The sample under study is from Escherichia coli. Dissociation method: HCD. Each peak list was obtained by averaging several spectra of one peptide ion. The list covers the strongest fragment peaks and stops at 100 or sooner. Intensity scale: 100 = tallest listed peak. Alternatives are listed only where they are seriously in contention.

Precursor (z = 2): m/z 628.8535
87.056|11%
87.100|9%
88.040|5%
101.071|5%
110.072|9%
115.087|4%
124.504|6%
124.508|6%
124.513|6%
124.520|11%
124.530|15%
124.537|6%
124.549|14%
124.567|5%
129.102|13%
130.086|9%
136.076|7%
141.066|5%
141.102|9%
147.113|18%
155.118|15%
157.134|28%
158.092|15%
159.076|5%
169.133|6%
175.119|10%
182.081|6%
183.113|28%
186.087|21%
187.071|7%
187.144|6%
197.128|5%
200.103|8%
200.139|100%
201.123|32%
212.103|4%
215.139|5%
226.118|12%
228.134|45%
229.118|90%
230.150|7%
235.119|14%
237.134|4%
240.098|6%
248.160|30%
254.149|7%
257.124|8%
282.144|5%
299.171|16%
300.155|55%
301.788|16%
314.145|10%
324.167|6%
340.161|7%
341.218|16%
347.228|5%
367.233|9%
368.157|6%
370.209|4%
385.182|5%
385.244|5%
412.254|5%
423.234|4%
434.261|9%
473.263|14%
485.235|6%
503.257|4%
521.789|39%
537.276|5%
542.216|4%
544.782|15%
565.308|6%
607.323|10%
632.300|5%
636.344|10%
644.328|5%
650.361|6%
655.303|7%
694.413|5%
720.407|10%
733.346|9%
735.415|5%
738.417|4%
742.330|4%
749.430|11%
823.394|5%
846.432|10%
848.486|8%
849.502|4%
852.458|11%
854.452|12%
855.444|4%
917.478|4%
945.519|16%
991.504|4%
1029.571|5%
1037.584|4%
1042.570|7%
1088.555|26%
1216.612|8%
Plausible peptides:
* LTPPQISTLMR: 0.90
Modifications: none
Elemental formula: C55H97N15O16S
Calculated mass: 1255.6958 Da
Residues the ladder does not order: L1-T2, P4-Q5, S7-M10
Fragment annotation: y9 2+ at 521.789 | y8 at 945.519 | y1-NH3 at 158.092 | y8 2+ at 473.263 | y6 at 720.407 | y5 at 607.323 | y1 at 175.119 | y9 at 1042.570 | a2 at 187.144 | b2 at 215.139 | b2-H2O at 197.128 | imm(Q) at 101.071